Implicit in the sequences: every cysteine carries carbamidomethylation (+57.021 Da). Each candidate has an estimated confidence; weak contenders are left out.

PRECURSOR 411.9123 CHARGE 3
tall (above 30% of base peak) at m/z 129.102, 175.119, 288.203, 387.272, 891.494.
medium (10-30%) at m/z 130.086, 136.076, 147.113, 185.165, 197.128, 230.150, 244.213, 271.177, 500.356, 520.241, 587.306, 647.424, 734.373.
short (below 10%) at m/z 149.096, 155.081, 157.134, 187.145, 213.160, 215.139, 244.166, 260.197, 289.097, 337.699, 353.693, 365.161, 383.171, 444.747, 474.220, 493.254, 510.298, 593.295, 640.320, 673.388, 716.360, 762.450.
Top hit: LTKEDFIVIR, near certain
Mods: none
Elemental formula: C57H96N14O16
Calculated mass: 1232.7129 Da
Precursor error: +1.8 ppm
Cleavages seen: 8 of 9
Measured neutral mass: 1232.715 Da
Order taken from the database: L1-T2
Fragment assignments:
175.119,y1
185.165,int. IV-CO
187.145,a2
197.128,b2-H2O
213.160,int. IV
215.139,b2
230.150,int. TK
271.177,y2-NH3
288.203,y2
387.272,y3
474.220,int. TKED
500.356,y4
510.298,y8++
520.241,int. KEDF
587.306,b5
647.424,y5
716.360,b6-H2O
734.373,b6
762.450,y6
891.494,y7

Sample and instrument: The biological source of the sample is Entamoeba histolytica HM-1:IMSS. Conditions of this sample: strain: HM-1:IMSS; material: trophozoites; genotype: HA-EhRacM overexpression; treatment: DSP crosslinking; medium: BIS medium; extract: anti-HA co-immunoprecipitation eluate. Peptides were generated by digestion with trypsin. Instrument for these spectra: Orbitrap Fusion Lumos.